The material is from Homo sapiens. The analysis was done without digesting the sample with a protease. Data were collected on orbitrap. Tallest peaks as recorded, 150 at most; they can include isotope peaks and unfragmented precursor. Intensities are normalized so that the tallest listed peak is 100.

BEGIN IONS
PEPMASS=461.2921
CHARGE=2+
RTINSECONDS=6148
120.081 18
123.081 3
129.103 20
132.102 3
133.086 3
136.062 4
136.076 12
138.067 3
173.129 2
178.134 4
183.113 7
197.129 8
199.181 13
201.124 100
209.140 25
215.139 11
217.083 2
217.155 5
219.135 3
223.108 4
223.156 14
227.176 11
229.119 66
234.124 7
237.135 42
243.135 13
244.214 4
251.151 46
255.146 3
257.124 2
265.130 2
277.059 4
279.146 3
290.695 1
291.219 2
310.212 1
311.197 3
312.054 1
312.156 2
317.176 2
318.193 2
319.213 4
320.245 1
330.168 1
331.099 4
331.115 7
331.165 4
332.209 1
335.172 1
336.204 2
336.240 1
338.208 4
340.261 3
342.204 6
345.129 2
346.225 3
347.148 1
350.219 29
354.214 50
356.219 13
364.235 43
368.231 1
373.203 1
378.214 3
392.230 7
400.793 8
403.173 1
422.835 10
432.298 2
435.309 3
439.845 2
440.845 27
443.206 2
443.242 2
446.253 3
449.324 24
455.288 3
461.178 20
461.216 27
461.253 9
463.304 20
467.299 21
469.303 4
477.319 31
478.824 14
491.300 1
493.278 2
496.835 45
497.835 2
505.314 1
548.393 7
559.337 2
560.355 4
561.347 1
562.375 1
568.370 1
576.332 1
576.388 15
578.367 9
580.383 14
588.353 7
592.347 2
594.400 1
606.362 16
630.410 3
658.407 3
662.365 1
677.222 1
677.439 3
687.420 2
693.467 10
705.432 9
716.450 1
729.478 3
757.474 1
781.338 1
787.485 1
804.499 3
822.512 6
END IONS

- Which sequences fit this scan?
  VEIILHVV (almost certain, 99%)

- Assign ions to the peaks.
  [(201.124, "a(2)"), (229.119, "b(2)"), (354.214, "y(3)"), (364.235, "int. ILH"), (477.319, "int. IILH"), (350.219, "int. LHV"), (467.299, "y(4)"), (463.304, "int. ILHV"), (580.383, "y(5)"), (356.219, "int. EII"), (693.467, "y(6)"), (705.432, "b(6)"), (822.512, "y(7)"), (342.204, "b(3)"), (217.155, "y(2)"), (469.303, "int. EIIL"), (338.208, "int. EII-18"), (455.288, "b(4)"), (804.499, "b(7)"), (677.439, "a(6)"), (340.261, "int. IIL"), (687.420, "b(6)-18"), (336.204, "y(3)-18"), (290.695, "y(5)^2"), (568.370, "b(5)")]

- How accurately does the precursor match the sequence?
  The error is +0.2 ppm relative to the theoretical m/z of 461.2920.

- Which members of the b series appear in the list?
  b2, b3, b4, b5, b6 and b7.